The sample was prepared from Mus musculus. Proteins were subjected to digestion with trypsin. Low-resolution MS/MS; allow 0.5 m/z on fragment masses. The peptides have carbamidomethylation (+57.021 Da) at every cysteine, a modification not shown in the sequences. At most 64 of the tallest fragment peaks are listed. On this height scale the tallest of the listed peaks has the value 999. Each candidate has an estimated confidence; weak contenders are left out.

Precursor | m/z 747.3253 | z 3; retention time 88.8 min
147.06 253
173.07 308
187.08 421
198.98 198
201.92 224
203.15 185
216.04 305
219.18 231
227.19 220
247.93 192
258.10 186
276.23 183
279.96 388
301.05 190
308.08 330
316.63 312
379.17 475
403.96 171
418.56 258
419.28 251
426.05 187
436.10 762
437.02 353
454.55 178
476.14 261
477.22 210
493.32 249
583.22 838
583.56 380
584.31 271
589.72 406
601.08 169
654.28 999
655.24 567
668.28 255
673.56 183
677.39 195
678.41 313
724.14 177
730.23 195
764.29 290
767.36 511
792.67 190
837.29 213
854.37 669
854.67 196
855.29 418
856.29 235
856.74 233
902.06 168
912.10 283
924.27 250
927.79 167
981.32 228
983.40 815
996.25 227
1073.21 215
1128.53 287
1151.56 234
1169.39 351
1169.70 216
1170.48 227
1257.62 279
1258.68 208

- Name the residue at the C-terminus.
  K, that is, lysine.

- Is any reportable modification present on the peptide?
  None.

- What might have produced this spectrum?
  #1 KYSNPSSCFGEESLAFCEK - 99%

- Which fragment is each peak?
  y1 = 147.06, y2-18 = 258.10, y2 = 276.23, b3 = 379.17, y3 = 436.10, b4-17 = 476.14, b4 = 493.32, y4 = 583.22, y5 = 654.28, y5 isotope = 655.24, b6 = 677.39, b7 = 764.29, y6 = 767.36, y7 = 854.37, b8 = 924.27, y8 = 983.40, b10 = 1128.53, y10 = 1169.39, b11 = 1257.62, b11 isotope = 1258.68

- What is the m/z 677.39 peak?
  m/z 677.39 is due to b6, that is, the first 6 residues (KYSNPS), charge 1+.

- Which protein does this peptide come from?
  Alpha-2-macroglobulin-P (A2m, Q6GQT1), residues 277 to 295.